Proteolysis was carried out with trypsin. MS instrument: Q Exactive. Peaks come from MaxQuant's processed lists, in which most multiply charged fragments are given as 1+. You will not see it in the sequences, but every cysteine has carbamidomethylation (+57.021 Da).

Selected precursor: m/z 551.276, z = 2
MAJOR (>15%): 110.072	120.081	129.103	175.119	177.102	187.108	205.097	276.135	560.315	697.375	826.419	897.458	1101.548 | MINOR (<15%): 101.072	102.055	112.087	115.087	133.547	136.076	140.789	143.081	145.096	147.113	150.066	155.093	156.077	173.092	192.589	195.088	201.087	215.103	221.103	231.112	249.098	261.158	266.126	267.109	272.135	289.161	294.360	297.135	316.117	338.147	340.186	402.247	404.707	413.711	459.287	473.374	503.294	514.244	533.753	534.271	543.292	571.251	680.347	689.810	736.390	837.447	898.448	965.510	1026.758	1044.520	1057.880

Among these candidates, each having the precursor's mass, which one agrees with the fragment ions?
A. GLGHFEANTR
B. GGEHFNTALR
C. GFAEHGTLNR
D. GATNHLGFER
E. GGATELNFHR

Answer: C
Matched b and y ion counts: 2 for A, 2 for B, 12 for C, 2 for D and 2 for E.

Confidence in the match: high, 99%
Marked peaks: y1 at 175.119; y2 at 289.161; y3 at 402.247; y4 at 503.294; y5 at 560.315; y6 at 697.375; y7 at 826.419; y7++ at 413.711; y8 at 897.458; y9 at 1044.520; b2 at 205.097; b3 at 276.135; y2-NH3 at 272.135; y5-NH3 at 543.292; y6-NH3 at 680.347; y6-H2O++ at 340.186; y7-H2O++ at 404.707; a2 at 177.102; precursor at 1101.548; AE-CO internal at 173.092; HG internal at 195.088; AE internal at 201.087; EH-H2O internal at 249.098; EH internal at 267.109; AEH internal at 338.147; imm(E) at 102.055; imm(H) at 110.072; imm(R-NH3) at 112.087; imm(F) at 120.081